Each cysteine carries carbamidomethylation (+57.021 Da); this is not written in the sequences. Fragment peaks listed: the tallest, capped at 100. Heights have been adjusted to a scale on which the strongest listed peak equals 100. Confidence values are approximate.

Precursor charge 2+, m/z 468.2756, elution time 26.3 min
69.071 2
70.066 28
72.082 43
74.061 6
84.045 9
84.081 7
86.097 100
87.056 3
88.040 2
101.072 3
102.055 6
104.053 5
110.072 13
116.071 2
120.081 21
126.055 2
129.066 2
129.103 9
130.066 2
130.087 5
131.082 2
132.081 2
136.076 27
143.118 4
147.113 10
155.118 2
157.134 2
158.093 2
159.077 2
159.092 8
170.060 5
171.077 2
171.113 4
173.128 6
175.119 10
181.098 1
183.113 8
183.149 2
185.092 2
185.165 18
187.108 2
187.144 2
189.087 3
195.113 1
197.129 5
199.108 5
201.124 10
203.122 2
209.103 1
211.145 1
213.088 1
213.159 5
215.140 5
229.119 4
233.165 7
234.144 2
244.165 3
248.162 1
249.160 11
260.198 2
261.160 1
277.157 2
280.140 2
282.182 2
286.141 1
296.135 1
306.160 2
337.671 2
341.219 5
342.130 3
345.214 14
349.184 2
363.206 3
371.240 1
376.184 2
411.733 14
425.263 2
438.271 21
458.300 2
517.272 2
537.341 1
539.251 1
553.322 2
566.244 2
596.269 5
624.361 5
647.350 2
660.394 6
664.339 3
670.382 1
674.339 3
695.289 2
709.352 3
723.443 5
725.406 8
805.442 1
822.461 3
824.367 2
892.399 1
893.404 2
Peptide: IPTAQHIR
Certainty: moderate
Measured neutral mass: 934.537 Da
Marked peaks: 86.10 [imm L/I], 70.07 [imm P], 411.73 [y7++], 110.07 [imm H], 175.12 [y1+], 84.05 [imm Q-NH3], 725.41 [y6+], 74.06 [imm T], 624.36 [y5+], 363.21 [y6++], 822.46 [y7+], 101.07 [imm Q], 158.09 [y1-NH3+], 183.15 [a2+], 553.32 [y4+], 425.26 [y3+], 211.15 [b2+]

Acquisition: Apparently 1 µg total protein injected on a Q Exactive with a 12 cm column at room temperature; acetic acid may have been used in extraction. The protein sample was treated with trypsin for digestion. Peptides were fragmented with HCD.